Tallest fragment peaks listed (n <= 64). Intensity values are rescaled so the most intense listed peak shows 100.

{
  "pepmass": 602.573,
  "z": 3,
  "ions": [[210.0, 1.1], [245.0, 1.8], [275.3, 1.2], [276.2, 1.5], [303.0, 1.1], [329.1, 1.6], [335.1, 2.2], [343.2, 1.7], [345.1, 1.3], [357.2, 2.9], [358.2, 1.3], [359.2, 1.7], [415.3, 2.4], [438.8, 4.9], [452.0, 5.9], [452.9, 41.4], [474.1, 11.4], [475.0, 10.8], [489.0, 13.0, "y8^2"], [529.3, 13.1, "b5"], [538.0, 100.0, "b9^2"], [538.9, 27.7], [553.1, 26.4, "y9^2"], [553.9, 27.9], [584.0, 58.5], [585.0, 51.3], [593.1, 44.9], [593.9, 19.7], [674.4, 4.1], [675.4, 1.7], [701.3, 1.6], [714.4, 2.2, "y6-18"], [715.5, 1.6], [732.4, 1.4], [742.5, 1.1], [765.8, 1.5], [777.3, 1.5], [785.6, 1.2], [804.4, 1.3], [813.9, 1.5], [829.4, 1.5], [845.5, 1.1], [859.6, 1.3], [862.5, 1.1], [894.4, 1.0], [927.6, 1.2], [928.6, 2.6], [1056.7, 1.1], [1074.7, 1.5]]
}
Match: ARDDAD(cam)EDEEDPDTR
Match confidence: 55%
Close rivals: ARDD(cam)ADEDEEDPDTR, probability 5%; another sequence or form, probability 40%
Precursor neutral mass: 1804.697 Da

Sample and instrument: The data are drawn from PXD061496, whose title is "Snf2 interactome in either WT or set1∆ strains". This sample is of Saccharomyces cerevisiae origin. Sample details: material: Snf2-GFP affinity purification; extract: GFP nanobody pull-down, in-gel trypsin digest. The digest was prepared with trypsin. Spectrometer: Orbitrap Fusion. Fragment tolerance: 0.5 m/z.